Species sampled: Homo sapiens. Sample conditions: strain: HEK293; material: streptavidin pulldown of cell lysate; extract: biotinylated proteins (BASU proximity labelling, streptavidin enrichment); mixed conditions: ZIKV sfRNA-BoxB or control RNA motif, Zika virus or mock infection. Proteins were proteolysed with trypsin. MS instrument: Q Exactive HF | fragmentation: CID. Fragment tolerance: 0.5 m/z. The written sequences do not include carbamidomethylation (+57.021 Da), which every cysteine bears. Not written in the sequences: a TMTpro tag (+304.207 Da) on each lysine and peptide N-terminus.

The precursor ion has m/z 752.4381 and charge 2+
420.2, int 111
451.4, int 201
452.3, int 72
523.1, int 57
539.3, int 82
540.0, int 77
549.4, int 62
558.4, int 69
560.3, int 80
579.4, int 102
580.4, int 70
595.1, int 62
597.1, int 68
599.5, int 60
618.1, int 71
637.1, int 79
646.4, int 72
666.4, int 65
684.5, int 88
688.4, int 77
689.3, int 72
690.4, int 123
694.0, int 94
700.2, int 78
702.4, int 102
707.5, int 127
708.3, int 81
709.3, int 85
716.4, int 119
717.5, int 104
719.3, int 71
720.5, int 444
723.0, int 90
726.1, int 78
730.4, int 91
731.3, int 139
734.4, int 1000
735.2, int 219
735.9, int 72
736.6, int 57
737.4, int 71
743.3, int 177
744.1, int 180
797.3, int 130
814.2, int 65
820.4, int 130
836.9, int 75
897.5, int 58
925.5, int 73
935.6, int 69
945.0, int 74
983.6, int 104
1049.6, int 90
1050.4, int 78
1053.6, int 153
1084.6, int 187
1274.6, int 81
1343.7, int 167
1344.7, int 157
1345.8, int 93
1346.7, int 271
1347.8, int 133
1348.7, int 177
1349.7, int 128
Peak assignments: 420.2 -> b1, 451.4 -> y1, 452.3 -> y1 isotope, 579.4 -> y2, 666.4 -> b3-H2O, 684.5 -> b3, 690.4 -> y3-NH3, 707.5 -> y3, 743.3 -> parent-H2O++, 797.3 -> b4, 820.4 -> y4, 897.5 -> a5, 925.5 -> b5, 983.6 -> y5, 1053.6 -> b6, 1084.6 -> y6
Sequence: DTYLQQK
Conf.: 0.99
Precursor error: +1.8 ppm | Explained intensity: 24% | Cleavages seen: 6 of 6